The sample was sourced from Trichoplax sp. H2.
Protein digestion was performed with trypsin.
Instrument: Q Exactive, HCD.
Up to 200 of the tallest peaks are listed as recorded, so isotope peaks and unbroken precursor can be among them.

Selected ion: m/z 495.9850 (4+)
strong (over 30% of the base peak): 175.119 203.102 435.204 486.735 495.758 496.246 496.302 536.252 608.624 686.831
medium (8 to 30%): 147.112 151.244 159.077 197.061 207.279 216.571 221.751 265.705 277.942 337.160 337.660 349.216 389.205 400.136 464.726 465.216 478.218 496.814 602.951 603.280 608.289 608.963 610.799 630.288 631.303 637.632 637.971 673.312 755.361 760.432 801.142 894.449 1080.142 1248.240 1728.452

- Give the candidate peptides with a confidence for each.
  ASGQQHIEAEKEHTMER
Confidence: almost certain

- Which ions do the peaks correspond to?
  b2+ = 159.077, y1+ = 175.119, y5++ = 337.160, y5++ M+1 = 337.660, y3+ = 435.204, y4+ = 536.252, y15+++ = 608.289, y15+++ M+1 = 608.624, y15+++ M+2 = 608.963, y10++ = 630.288, y5+ = 673.312, y11++ = 686.831, y12++ = 755.361

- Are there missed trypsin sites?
  1 altogether: after K11.